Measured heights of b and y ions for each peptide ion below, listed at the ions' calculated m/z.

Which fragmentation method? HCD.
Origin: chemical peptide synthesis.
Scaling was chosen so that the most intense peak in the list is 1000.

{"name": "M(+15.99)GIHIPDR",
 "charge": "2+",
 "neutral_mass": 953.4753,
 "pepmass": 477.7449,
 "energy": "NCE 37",
 "peakList": [[175.119, 1000, "y1"], [205.064, 190, "b2"], [290.146, 101, "y2"], [318.148, 162, "b3"], [319.174, 165, "y5(2+)"], [387.199, 943, "y3"], [404.227, 17, "y7(2+)"], [455.207, 106, "b4"], [500.283, 350, "y4"], [637.342, 310, "y5"], [750.426, 16, "y6"], [807.447, 21, "y7"]]}

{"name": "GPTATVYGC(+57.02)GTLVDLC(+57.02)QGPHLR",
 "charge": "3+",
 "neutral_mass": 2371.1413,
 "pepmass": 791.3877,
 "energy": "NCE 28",
 "peakList": [[155.081, 95, "b2"], [175.119, 151, "y1"], [256.129, 145, "b3"], [261.661, 19, "y4(2+)"], [288.203, 111, "y2"], [290.172, 41, "y5(2+)"], [327.166, 101, "b4"], [354.201, 30, "y6(2+)"], [428.214, 115, "b5"], [434.216, 68, "y7(2+)"], [490.758, 109, "y8(2+)"], [522.315, 154, "y4"], [527.282, 118, "b6"], [548.272, 113, "y9(2+)"], [579.336, 325, "y5"], [597.806, 76, "y10(2+)"], [654.348, 71, "y11(2+)"], [690.346, 93, "b7"], [707.395, 207, "y6"], [733.383, 123, "y13(2+)"], [813.398, 158, "y14(2+)"], [841.909, 791, "y15(2+)"], [867.425, 274, "y7"], [907.398, 32, "b9"], [923.440, 1000, "y16(2+)"], [980.509, 161, "y8"], [1059.017, 56, "y19(2+)"], [1095.536, 438, "y9"], [1178.551, 39, "b12"], [1194.605, 163, "y10"], [1307.689, 59, "y11"], [1465.758, 47, "y13"], [1682.810, 31, "y15"]]}

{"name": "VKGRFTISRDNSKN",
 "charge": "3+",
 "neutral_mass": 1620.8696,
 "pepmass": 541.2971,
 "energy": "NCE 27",
 "peakList": [[133.061, 366, "y1"], [228.171, 16, "b2"], [261.156, 14, "y2"], [462.231, 17, "y4"], [580.830, 82, "b10(2+)"], [637.852, 50, "b11(2+)"], [681.368, 103, "b12(2+)"], [697.860, 117, "y12(2+)"], [745.415, 1000, "b13(2+)"], [761.908, 87, "y13(2+)"], [820.391, 37, "y7"]]}

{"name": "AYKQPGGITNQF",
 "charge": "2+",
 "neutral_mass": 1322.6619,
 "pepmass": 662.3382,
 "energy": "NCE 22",
 "peakList": [[166.086, 52, "y1"], [235.108, 137, "b2"], [294.145, 206, "y2"], [363.203, 243, "b3"], [408.188, 119, "y3"], [458.748, 16, "b9(2+)"], [491.261, 739, "b4"], [509.235, 242, "y4"], [515.769, 97, "b10(2+)"], [545.288, 171, "y10(2+)"], [579.799, 615, "b11(2+)"], [588.314, 47, "b5"], [622.320, 36, "y5"], [626.820, 73, "y11(2+)"], [645.336, 139, "b6"], [679.341, 45, "y6"], [702.357, 60, "b7"], [736.362, 70, "y7"], [815.441, 368, "b8"], [833.415, 1000, "y8"], [916.489, 176, "b9"], [961.474, 239, "y9"], [1030.532, 244, "b10"], [1089.569, 311, "y10"], [1158.590, 34, "b11"]]}

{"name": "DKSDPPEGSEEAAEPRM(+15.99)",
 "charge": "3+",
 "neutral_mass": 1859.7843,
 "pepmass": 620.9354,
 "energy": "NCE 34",
 "peakList": [[166.053, 32, "y1"], [210.107, 53, "y3(2+)"], [244.129, 92, "b2"], [272.124, 35, "b5(2+)"], [310.147, 20, "y5(2+)"], [320.650, 37, "b6(2+)"], [322.154, 23, "y2"], [331.161, 59, "b3"], [345.666, 18, "y6(2+)"], [413.682, 30, "b8(2+)"], [419.207, 1000, "y3"], [446.188, 429, "b4"], [457.199, 36, "b9(2+)"], [521.720, 51, "b10(2+)"], [543.241, 168, "b5"], [548.250, 382, "y4"], [586.241, 117, "b11(2+)"], [619.287, 715, "y5"], [621.760, 136, "b12(2+)"], [640.294, 26, "b6"], [657.278, 61, "b13(2+)"], [659.783, 39, "y12(2+)"], [690.324, 468, "y6"], [708.309, 161, "y13(2+)"], [721.799, 20, "b14(2+)"], [769.336, 137, "b7"], [809.339, 11, "y15(2+)"], [819.367, 216, "y7"], [826.358, 122, "b8"], [913.390, 121, "b9"], [948.409, 40, "y8"], [1035.441, 10, "y9"], [1042.432, 132, "b10"], [1092.463, 26, "y10"], [1171.475, 75, "b11"], [1242.512, 20, "b12"], [1313.549, 8, "b13"]]}

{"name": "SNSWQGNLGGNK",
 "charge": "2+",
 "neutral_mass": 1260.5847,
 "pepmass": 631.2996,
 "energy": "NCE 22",
 "peakList": [[147.113, 56, "y1"], [202.082, 412, "b2"], [261.156, 41, "y2"], [289.114, 279, "b3"], [318.177, 94, "y3"], [375.199, 294, "y4"], [394.206, 18, "y8(2+)"], [475.194, 134, "b4"], [487.246, 133, "y9(2+)"], [488.283, 129, "y5"], [530.762, 342, "y10(2+)"], [587.784, 54, "y11(2+)"], [602.326, 81, "y6"], [603.252, 178, "b5"], [659.347, 1000, "y7"], [774.317, 37, "b7"], [787.406, 686, "y8"], [887.401, 73, "b8"], [944.422, 26, "b9"], [973.485, 332, "y9"], [1001.444, 12, "b10"], [1060.517, 453, "y10"], [1115.486, 27, "b11"]]}

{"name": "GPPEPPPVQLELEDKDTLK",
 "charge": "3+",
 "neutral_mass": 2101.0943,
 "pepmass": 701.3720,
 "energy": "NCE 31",
 "peakList": [[147.113, 42, "y1"], [155.081, 282, "b2"], [252.134, 87, "b3"], [260.197, 23, "y2"], [361.245, 45, "y3"], [381.177, 90, "b4"], [476.271, 22, "y4"], [478.230, 6, "b5"], [481.264, 13, "y8(2+)"], [602.327, 5, "y10(2+)"], [604.366, 54, "y5"], [666.356, 14, "y11(2+)"], [715.891, 6, "y12(2+)"], [719.393, 26, "y6"], [764.417, 76, "y13(2+)"], [771.404, 12, "b8"], [812.943, 307, "y14(2+)"], [848.436, 22, "y7"], [861.470, 1000, "y15(2+)"], [899.462, 4, "b9"], [925.991, 12, "y16(2+)"], [961.520, 32, "y8"], [974.517, 58, "y17(2+)"], [1090.563, 31, "y9"], [1203.647, 34, "y10"], [1331.705, 13, "y11"], [1527.826, 45, "y13"], [1624.879, 23, "y14"], [1721.932, 8, "y15"]]}

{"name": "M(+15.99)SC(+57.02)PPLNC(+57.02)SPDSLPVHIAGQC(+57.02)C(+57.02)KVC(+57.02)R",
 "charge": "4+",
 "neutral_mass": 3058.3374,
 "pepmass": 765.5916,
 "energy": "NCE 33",
 "peakList": [[175.119, 99, "y1"], [235.075, 388, "b2"], [335.150, 107, "y2"], [395.105, 950, "b3"], [434.218, 88, "y3"], [441.691, 34, "y6(2+)"], [463.550, 112, "y11(3+)"], [492.158, 81, "b4"], [528.923, 195, "y13(3+)"], [534.231, 32, "y8(2+)"], [569.749, 156, "y9(2+)"], [589.211, 89, "b5"], [595.629, 35, "y15(3+)"], [626.291, 188, "y10(2+)"], [666.322, 188, "y17(3+)"], [694.821, 475, "y11(2+)"], [695.333, 380, "y18(3+)"], [702.295, 230, "b6"], [722.344, 75, "y5"], [744.355, 126, "y12(2+)"], [792.881, 1000, "y13(2+)"], [816.338, 118, "b7"], [824.385, 35, "y21(3+)"], [849.423, 85, "y14(2+)"], [856.736, 136, "y22(3+)"], [882.374, 131, "y6"], [889.087, 466, "y23(3+)"], [892.939, 241, "y15(2+)"], [950.453, 174, "y16(2+)"], [998.979, 750, "y17(2+)"], [1010.433, 40, "y7"], [1042.495, 151, "y18(2+)"], [1067.454, 234, "y8"], [1122.511, 68, "y19(2+)"], [1138.491, 534, "y9"], [1179.532, 108, "y20(2+)"], [1251.575, 250, "y10"], [1388.634, 89, "y11"], [1584.756, 69, "y13"]]}

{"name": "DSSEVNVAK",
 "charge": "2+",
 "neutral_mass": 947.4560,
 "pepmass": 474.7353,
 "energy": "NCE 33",
 "peakList": [[147.113, 705, "y1"], [203.066, 396, "b2"], [216.134, 32, "y4(2+)"], [218.150, 603, "y2"], [290.098, 33, "b3"], [317.218, 285, "y3"], [431.261, 605, "y4"], [530.330, 1000, "y5"], [659.372, 672, "y6"], [746.404, 974, "y7"], [833.436, 177, "y8"]]}

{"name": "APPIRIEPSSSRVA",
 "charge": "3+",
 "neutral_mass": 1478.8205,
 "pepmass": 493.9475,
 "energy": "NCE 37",
 "peakList": [[169.097, 83, "b2"], [189.123, 17, "y2"], [352.190, 13, "y7(2+)"], [432.257, 18, "y4"], [519.289, 32, "y5"], [551.304, 13, "y10(2+)"], [606.321, 30, "y6"], [607.846, 40, "y11(2+)"], [656.373, 1000, "y12(2+)"], [703.373, 143, "y7"], [704.899, 56, "y13(2+)"], [832.416, 24, "y8"], [945.500, 30, "y9"]]}